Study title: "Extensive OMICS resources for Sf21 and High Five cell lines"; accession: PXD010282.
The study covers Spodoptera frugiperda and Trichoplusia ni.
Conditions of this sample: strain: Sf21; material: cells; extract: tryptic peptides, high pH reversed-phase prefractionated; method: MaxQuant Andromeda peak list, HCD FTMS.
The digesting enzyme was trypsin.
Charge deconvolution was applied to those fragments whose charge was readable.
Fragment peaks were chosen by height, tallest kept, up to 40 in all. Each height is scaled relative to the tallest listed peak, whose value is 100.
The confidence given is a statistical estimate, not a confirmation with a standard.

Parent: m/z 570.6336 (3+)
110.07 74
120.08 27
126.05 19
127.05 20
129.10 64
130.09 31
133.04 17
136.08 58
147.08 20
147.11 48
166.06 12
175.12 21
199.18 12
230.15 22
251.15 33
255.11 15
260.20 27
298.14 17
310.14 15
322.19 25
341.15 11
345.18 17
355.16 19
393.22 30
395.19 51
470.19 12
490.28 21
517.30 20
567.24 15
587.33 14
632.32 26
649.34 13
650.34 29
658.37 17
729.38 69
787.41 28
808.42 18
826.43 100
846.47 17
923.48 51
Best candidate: LHAAPPAEPPPN[Deamidated]GAEIK
P(correct): 0.98
Runners-up: nothing close
Mods: deamidation on N12
Calculated mass: 1708.8784 Da
Precursor neutral mass: 1708.879 Da
Ions assigned:
110.07 74 imm H
120.08 27 ?
126.05 19 ?
127.05 20 ?
129.10 64 y1-H2O
130.09 31 y1-NH3
133.04 17 ?
136.08 58 ?
147.08 20 ?
147.11 48 y1
166.06 12 ?
175.12 21 ?
199.18 12 ?
230.15 22 ?
251.15 33 b2
255.11 15 ?
260.20 27 y2
298.14 17 int(PAE)
310.14 15 int(PPN[Deamidated])
322.19 25 b3
341.15 11 int(PN[Deamidated]GA)
345.18 17 ?
355.16 19 ?
393.22 30 b4
395.19 51 int(PPAE)
470.19 12 int(PN[Deamidated]GAE)
490.28 21 b5
517.30 20 y5
567.24 15 int(PPN[Deamidated]GAE)
587.33 14 b6
632.32 26 y6
649.34 13 ?
650.34 29 y13-H2O(2+)
658.37 17 b7
729.38 69 y7
787.41 28 b8
808.42 18 y8-H2O
826.43 100 y8
846.47 17 ?
923.48 51 y9